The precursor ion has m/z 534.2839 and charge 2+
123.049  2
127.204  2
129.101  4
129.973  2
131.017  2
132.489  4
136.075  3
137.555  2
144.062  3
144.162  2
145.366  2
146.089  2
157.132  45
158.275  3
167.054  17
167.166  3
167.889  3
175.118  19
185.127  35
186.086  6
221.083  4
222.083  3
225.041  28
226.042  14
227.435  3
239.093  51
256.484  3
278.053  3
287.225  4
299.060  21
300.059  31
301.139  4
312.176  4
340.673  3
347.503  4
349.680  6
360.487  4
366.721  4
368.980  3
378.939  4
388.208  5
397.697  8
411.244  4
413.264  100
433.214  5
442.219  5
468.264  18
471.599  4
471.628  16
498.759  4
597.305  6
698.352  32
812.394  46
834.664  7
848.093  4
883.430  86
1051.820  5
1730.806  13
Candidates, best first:
- ALANTEGVHR (0.99)
Formula: C44H74N16O15
Calculated mass: 1066.5520 Da
Matched intensity: 46%
Backbone bonds with an ion: 9 of 9
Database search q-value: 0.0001
Measured neutral mass: 1066.553 Da
Peak identities: a2 = 157.132; y1 = 175.118; b2 = 185.127; int(AN) = 186.086; y2 = 312.176; y6-H2O^2 = 340.673; y6^2 = 349.680; y7-H2O^2 = 397.697; y3 = 411.244; y8-H2O^2 = 433.214; y8^2 = 442.219; y4 = 468.264; y9^2 = 498.759; y5 = 597.305; y6 = 698.352; y7 = 812.394; y8 = 883.430

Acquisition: Sample origin: Arabidopsis thaliana. Protease for the digest: trypsin. Data acquired on Q Exactive. Fragment m/z values are singly charged equivalents where a charge could be assigned, and as recorded otherwise.